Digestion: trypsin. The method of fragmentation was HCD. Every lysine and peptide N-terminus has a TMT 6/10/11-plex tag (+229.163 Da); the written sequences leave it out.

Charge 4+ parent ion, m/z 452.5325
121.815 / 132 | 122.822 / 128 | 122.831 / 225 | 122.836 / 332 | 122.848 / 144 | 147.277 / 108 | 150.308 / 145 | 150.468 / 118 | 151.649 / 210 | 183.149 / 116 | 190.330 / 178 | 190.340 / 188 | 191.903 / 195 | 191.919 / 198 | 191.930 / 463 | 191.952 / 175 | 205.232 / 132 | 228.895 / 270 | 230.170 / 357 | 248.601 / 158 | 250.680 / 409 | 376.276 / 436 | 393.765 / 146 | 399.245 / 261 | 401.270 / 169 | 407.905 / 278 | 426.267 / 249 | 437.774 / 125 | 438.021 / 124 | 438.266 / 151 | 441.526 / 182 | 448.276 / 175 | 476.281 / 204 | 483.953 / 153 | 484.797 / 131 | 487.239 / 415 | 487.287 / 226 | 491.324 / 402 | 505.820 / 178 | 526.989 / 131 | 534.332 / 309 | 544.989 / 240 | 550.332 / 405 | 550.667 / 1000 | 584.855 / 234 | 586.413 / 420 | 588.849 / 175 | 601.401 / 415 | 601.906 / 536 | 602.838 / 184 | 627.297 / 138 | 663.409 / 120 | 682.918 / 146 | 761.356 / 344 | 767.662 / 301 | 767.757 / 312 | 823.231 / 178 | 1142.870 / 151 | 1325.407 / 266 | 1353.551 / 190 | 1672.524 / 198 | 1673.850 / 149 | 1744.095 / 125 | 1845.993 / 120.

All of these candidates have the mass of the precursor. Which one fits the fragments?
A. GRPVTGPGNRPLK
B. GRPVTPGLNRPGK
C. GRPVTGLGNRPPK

A (GRPVTGPGNRPLK).

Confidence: 99%
Peak assignments:
230.170	intact tag
376.276	y1
399.245	b6++
407.905	b10+++
426.267	b2-NH3
448.276	p-NH3++++
476.281	b8++
505.820	y7++
534.332	y8++
584.855	y9++
586.413	y3
602.838	b10-NH3++
682.918	y11++